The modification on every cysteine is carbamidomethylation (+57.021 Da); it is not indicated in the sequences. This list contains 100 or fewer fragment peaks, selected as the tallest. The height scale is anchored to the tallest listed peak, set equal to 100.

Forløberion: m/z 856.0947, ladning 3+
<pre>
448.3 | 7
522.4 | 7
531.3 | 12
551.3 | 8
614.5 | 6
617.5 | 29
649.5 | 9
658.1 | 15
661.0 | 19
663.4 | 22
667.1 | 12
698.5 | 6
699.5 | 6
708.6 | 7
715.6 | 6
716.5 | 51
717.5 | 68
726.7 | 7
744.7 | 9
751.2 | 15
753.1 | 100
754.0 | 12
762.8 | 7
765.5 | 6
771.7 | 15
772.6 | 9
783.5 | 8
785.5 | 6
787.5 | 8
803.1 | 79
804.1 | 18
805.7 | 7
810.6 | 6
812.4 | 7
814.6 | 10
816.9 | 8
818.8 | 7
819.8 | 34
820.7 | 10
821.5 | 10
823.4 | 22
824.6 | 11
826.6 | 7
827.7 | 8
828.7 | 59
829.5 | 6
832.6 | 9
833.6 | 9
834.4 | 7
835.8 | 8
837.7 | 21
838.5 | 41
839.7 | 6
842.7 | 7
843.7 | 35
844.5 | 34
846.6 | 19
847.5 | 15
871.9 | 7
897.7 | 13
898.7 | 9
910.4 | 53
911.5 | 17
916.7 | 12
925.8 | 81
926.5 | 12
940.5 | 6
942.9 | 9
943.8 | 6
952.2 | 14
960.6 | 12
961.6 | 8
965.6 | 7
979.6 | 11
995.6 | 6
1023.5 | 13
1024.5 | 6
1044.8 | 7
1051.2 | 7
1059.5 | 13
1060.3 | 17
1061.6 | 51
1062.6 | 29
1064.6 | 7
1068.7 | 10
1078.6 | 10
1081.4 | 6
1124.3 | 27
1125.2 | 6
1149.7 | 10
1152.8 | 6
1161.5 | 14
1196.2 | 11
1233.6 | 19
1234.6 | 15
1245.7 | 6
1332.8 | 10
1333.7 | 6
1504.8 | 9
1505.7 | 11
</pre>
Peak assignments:
448.3: y4
663.4: y6 +SQ
823.4: y7 +C
910.4: y8 +S
1023.5: y9 +L
1233.6: y11 +PL
661.0: y12++ +S
1504.8: y14 +PS
753.1: y14++
925.8: y17++ +PFT
716.5: b8
960.6: b10 +PF
1061.6: b11 +T
531.3: b11++
1245.7: b13 +PS
1332.8: b14 +S
667.1: b14++
715.6: b15++ +P
828.7: b17++ +LL
952.2: b19++ +SC
995.6: b20++ +S
1059.5: b21++ +Q
1124.3: b22++ +E
1152.8: b23++ +G
1196.2: b24++ +S
698.5: b8-H2O
658.1: b14-H2O++
819.8: b17-H2O++
785.5: a9
617.5: b7 or y11++
824.6: y7 13C
911.5: y8 13C
961.6: b10 13C
1024.5: y9 13C
1062.6: b11 13C
1234.6: y11 13C
1333.7: b14 13C
Possible identities:
#1 KGVSASSVPFTPSSPLLSCSQEGSR via the M+1 peak (prob. 90%)
PTMs: only the fixed ones
Chemical formula: C108H177N31O39S
Calculated mass: 2564.2541 Da
Share of listed intensity explained: 51%
Measured neutral mass: 2565.262 Da (M+1 peak)

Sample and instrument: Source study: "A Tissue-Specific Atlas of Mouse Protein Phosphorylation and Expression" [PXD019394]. Biological source: Mus musculus. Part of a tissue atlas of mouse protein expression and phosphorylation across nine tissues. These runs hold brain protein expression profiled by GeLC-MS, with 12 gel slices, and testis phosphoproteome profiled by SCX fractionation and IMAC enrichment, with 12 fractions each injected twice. Experimental condition: run type: fraction series; material: brain; extract: whole proteome, in-gel tryptic digest; fraction: 5. Proteolysis: trypsin. The peptide ions were fragmented by CID; the mass spectrometer was LTQ Orbitrap. Fragment m/z values are accurate only to about 0.5.